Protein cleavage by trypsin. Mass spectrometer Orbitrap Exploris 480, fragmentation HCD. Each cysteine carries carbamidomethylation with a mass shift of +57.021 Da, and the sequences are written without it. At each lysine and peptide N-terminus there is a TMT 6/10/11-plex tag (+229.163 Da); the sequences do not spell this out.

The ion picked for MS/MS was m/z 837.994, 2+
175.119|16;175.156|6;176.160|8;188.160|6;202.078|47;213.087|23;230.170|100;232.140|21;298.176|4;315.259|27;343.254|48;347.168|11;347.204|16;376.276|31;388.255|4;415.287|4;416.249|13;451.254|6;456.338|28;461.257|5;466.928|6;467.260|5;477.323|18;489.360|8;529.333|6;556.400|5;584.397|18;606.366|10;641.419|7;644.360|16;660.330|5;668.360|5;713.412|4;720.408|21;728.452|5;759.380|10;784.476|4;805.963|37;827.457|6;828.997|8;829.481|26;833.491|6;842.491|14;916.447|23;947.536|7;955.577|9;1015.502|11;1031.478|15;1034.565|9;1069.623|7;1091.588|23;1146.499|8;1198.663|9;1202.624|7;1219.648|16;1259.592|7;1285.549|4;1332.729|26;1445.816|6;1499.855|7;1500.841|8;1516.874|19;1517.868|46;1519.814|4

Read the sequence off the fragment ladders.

The precursor ion (m/z 837.994, charge 2+) has a neutral mass of 1673.973 Da.

y ladder, read from the C-terminal end, beginning with water plus a proton (19.018):
y1 376.276: +357.258 = K(+229.16)
y2 477.323: +101.047 = T
y3 606.366: +129.043 = E
y4 720.408: +114.042 = N
y5 833.491: +113.083 = L/I
y6 947.536: +114.045 = N
y7 1034.565: +87.029 = S
y8 1091.588: +57.023 = G
y9 1219.648: +128.060 = Q
y10 1332.729: +113.081 = L/I
MH+ - last y ion: 342.25 = L/I with the terminal +229.16

b ladder, starting at 1.007 for a proton, read from the N-terminus:
b1 343.254: +342.247 = L/I with the terminal +229.16
b2 456.338: +113.084 = L/I
b3 584.397: +128.059 = Q
b4 641.419: +57.022 = G
b5 728.452: +87.033 = S
b6 842.491: +114.039 = N
b7 955.577: +113.086 = L/I
b8 1069.623: +114.046 = N
b9 1198.663: +129.040 = E
Gap from the last b ion to MH+ - H2O: 458.31 = a gap that may be K(+229.16) + T (this step gives no order)

Match = ILQGSNINETK, mass (calc.) = 1673.972 Da. The masses do not tell L from I, so that choice is not read from the ladders.

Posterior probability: 99%
Fragment ions: 230.170: tag ion, 343.254: b1, 376.276: y1, 456.338: b2, 315.259: a1, 829.481: precursor-NH3++, 1332.729: y10, 1091.588: y8, 720.408: y4, 477.323: y2, 584.397: b3, 1219.648: y9, 842.491: b6, 606.366: y3, 955.577: b7, 1198.663: b9, 1034.565: y7, 1202.624: y9-NH3, 641.419: b4, 1069.623: b8, 947.536: y6, 833.491: y5, 728.452: b5, 556.400: a3